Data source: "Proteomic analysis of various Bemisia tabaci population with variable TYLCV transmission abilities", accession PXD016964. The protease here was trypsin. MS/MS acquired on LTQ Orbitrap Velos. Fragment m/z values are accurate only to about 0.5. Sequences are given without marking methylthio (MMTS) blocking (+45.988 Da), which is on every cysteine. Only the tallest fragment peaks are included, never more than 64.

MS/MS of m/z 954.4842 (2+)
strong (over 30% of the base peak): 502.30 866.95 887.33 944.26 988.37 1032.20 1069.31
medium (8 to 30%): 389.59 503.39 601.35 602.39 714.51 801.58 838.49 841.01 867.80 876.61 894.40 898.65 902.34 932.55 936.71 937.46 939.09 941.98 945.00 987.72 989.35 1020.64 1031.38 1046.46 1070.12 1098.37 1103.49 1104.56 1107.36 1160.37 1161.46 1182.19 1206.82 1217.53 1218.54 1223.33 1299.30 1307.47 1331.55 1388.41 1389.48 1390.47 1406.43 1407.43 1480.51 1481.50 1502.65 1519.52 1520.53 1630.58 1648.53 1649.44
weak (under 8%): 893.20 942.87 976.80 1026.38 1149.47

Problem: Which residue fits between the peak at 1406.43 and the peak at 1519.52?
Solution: The step is 113.09; leucine or isoleucine (L/I) has residue mass 113.08 and matches it.

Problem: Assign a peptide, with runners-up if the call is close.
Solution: GVASICNGGGGSTSLVIEKL - confident

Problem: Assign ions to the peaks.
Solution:
502.30	y4
902.34	y8
989.35	y9
1046.46	y10
1103.49	y11
1160.37	y12
1217.53	y13
1331.55	y14
1480.51	y15
841.01	y17++
1107.36	b13
1307.47	b15
1406.43	b16
1519.52	b17
1648.53	b18
1388.41	b16-H2O
1389.48	b16-NH3
1630.58	b18-H2O
503.39	y4 isotope
1161.46	y12 isotope
1218.54	y13 isotope
1390.47	b16-NH3 isotope
1407.43	b16 isotope
1481.50	y15 isotope
1520.53	b17 isotope
1649.44	b18 isotope

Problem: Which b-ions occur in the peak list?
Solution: b13, b15, b16, b17 and b18.

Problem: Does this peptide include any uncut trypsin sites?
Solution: The number of missed sites is 1: after K19.

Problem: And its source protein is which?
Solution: Acetyl-CoA acetyltransferase, mitochondrial (BEMITA_LOCUS9651, A0A9P0G5I0), residues 386 to 405.

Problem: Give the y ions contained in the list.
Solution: y4, y8, y9, y10, y11, y12, y13, y14, y15 and y17.